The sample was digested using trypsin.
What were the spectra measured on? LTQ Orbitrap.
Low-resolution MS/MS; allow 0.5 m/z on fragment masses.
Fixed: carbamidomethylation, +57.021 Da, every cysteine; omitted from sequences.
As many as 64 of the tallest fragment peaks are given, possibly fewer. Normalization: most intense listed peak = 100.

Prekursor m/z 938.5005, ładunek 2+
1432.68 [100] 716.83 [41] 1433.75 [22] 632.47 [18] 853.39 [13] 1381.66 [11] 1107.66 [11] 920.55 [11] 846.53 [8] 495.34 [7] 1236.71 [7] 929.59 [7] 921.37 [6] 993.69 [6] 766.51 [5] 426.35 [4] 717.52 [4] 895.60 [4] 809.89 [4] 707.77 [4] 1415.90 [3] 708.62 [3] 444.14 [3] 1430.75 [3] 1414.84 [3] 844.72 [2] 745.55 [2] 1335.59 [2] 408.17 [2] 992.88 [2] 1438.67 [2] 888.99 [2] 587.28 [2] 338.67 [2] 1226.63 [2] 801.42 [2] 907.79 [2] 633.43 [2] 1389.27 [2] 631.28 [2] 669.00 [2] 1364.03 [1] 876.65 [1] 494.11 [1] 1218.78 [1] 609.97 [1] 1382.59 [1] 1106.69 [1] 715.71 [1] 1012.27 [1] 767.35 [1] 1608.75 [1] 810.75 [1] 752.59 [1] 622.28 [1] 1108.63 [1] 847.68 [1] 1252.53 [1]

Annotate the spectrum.
* 495.34 = y5
* 632.47 = y6 +H
* 745.55 = y7 +I
* 846.53 = y8 +T
* 993.69 = y9 +F
* 1107.66 = y10 +N
* 1236.71 = y11 +E
* 1335.59 = y12 +V
* 1432.68 = y13 +P
* 716.83 = y13^2
* 766.51 = y14^2 +V
* 809.89 = y15^2 +S
* 853.39 = y16^2 +S
* 444.14 = b5
* 1381.66 = b13
* 1438.67 = b14 +G
* 1414.84 = y13-H2O
* 1415.90 = y13-NH3
* 844.72 = y16-H2O^2
* 426.35 = b5-H2O
* 929.59 = parent-H2O^2
* 633.43 = y6 isotope
* 847.68 = y8 isotope
* 1108.63 = y10 isotope
* 1382.59 = b13 isotope
* 1433.75 = y13 isotope

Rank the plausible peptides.
VASSVPVENFTIHGGLSR[+6.0201]
Chance of being right: 99%

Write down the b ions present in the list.
b5, b13 and b14.